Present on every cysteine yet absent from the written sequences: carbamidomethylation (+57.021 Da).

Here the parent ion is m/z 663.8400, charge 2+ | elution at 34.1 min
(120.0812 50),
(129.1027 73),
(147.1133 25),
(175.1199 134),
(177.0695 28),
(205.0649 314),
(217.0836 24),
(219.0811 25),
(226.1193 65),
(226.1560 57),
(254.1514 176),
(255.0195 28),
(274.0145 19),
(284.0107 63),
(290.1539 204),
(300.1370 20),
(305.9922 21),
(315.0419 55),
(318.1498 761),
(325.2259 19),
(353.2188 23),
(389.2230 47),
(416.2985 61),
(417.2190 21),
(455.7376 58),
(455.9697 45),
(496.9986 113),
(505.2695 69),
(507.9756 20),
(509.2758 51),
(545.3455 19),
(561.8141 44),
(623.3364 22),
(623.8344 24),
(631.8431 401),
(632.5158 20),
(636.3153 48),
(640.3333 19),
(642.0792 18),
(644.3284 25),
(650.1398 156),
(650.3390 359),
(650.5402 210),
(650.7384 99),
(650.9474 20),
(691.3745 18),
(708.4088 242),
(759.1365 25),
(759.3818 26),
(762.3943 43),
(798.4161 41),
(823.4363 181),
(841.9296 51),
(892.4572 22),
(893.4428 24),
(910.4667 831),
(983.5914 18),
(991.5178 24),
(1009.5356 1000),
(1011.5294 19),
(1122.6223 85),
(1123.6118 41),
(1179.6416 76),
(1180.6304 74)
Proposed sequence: M[Oxidation]GIVSDYEKIR
Probability correct: 0.99
Modifications: oxidation on M1
Chemical formula: C57H95N15O19S
Calculated mass: 1325.6649 Da
Matched intensity: 70%
Protein match: Ubiquitin-like modifier-activating enzyme 5 (UBA5, Q9GZZ9)
Residues: 62-72
Species: Homo sapiens
Peak labels: 175.1199 y_1+, 177.0695 a_2+, 205.0649 b_2+, 254.1514 b_3-CH4SO+, 290.1539 a_3+, 300.1370 b_3-H2O+, 318.1498 b_3+, 353.2188 b_4-CH4SO+, 389.2230 a_4+, 416.2985 y_3+, 417.2190 b_4+, 455.7376 y_7++, 505.2695 y_8++, 545.3455 y_4+, 561.8141 y_9++, 631.8431 precursor-CH4SO++, 691.3745 y_5-NH3+, 708.4088 y_5+, 823.4363 y_6+, 892.4572 y_7-H2O+, 893.4428 y_7-NH3+, 910.4667 y_7+, 991.5178 y_8-H2O+, 1009.5356 y_8+, 1122.6223 y_9+, 1179.6416 y_10+

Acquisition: Organism: Homo sapiens. The peptides result from digestion with trypsin. Fragmentation technique: HCD.